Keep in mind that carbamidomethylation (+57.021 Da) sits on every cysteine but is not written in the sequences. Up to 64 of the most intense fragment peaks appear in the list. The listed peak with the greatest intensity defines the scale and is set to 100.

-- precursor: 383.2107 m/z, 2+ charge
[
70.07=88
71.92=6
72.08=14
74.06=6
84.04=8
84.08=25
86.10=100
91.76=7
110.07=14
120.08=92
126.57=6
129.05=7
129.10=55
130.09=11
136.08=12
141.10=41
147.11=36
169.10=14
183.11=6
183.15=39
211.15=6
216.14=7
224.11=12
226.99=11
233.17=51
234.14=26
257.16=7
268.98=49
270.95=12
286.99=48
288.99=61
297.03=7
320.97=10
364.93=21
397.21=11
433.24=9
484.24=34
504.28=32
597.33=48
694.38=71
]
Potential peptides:
* APLSYSK: almost certain, 99%
Modified residues: none | Mass error: -0.0 ppm | Explained intensity: 56% | Backbone bonds with an ion: 6 of 6 | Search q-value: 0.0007 | Residues whose order the peaks leave open: none
What each peak is: y1 at 147.11; y2 at 234.14; y3 at 397.21; y4 at 484.24; y5 at 597.33; y6 at 694.38; b2 at 169.10; y1-18 at 129.10; y1-17 at 130.09; y2-18 at 216.14; a2 at 141.10; int. PL-28 at 183.15; int. PL at 211.15; Imm-P at 70.07; Imm-K-17 at 84.08; Imm-L/I at 86.10; Imm-Y at 136.08

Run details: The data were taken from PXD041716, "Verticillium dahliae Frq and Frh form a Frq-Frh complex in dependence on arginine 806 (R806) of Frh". The sample was obtained from Verticillium dahliae JR2. Sample details: strain: JR2; material: mycelium; medium: simulated xylem medium; time: 2 days; extract: GFP pull-down eluate. Protein digestion was performed with trypsin. MS instrument: Q Exactive HF. These are deconvoluted peaks, so an ion of higher charge, the precursor included, can appear at its 1+ m/z.